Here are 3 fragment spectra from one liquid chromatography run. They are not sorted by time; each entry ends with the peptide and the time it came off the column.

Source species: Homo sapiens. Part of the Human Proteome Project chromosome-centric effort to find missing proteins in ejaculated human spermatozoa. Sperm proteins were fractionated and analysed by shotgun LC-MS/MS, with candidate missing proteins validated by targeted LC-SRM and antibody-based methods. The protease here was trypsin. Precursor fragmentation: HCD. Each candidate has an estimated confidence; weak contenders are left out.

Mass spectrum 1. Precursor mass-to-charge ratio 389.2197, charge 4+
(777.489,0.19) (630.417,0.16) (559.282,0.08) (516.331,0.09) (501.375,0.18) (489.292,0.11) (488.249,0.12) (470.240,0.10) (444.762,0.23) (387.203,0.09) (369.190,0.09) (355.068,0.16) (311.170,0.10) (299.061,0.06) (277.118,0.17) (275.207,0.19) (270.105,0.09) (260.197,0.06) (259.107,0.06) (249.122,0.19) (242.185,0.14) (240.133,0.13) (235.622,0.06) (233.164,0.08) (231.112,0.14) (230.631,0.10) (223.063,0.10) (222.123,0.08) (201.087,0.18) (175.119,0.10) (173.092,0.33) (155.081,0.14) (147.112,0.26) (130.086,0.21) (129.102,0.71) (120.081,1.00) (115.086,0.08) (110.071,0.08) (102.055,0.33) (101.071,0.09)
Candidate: EKFTAAEFEILKK - 0.99
Peak assignments: {"a1+": 102.06, "imm F": 120.08, "y1-H2O+": 129.10, "y1-NH3+": 130.09, "y1+": 147.11, "internal TA-H2O": 155.08, "internal TA": 173.09, "internal AE": 201.09, "internal FT-H2O": 231.11, "b2-H2O+": 240.13, "internal LK": 242.19, "internal FT": 249.12, "internal EF-H2O": 259.11, "y2+": 275.21, "internal EF": 277.12, "b3-H2O+": 387.20, "y7-H2O++": 444.76, "b4-H2O+": 488.25, "y4+": 501.38, "b5-H2O+": 559.28, "y5+": 630.42, "y6+": 777.49}
tR = 53.3 min

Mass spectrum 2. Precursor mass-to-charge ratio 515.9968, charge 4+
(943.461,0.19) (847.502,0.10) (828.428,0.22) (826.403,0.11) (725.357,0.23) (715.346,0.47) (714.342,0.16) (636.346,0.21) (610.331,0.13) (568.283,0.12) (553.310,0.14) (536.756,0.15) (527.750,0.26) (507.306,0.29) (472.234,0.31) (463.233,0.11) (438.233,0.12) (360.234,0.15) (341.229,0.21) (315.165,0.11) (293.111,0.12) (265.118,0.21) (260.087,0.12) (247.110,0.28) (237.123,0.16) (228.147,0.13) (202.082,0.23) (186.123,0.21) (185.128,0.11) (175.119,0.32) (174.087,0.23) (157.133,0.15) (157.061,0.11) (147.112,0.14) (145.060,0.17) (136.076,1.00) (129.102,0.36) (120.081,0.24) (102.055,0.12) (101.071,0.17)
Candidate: ARLPN[+0.9840]GDTYEGSYEFGKR - 0.99
Peak assignments: {"imm E": 102.06, "imm F": 120.08, "imm Y": 136.08, "internal GS": 145.06, "y1+": 175.12, "internal GK": 186.12, "b2+": 228.15, "internal TY-CO": 237.12, "internal TY": 265.12, "internal YE": 293.11, "b3+": 341.23, "y3+": 360.23, "y8-H2O++": 463.23, "y8++": 472.23, "y4+": 507.31, "y9-H2O++": 527.75, "y9++": 536.76, "b5+": 553.31, "b6+": 610.33, "y5+": 636.35, "b7+": 725.36, "b8+": 826.40, "y8+": 943.46}
tR = 39.7 min

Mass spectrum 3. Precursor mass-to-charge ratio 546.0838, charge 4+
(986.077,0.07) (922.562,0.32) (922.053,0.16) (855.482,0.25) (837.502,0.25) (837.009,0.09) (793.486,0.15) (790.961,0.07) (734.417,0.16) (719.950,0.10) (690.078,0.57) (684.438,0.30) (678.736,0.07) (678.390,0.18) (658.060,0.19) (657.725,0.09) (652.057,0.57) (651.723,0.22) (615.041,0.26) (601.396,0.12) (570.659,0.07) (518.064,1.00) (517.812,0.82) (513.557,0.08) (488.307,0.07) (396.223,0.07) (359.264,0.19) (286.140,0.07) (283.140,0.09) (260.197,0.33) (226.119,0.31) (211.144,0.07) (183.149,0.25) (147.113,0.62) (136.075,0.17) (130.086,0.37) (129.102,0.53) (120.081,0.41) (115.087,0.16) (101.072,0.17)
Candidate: LPQGLSFAKRLQQLIEVLK - 0.99
Peak assignments: {"imm Q": 101.07, "imm F": 120.08, "y1-H2O+": 129.10, "y1-NH3+": 130.09, "y1+": 147.11, "a2+": 183.15, "b2+": 211.14, "internal PQ": 226.12, "y2+": 260.20, "internal PQG": 283.14, "y3+": 359.26, "b4+": 396.22, "y4+": 488.31, "y18++++": 517.81, "y18++++ 13C": 518.06, "y5+": 601.40, "y16+++": 615.04, "y17+++": 657.73, "y17+++ 13C": 658.06, "y11++": 684.44, "y18+++": 690.08, "y12++": 719.95, "b13++": 734.42, "b14++": 790.96, "y13++": 793.49, "y14++": 837.01, "y16++": 922.05, "y16++ 13C": 922.56, "y17++": 986.08}
tR = 77.0 min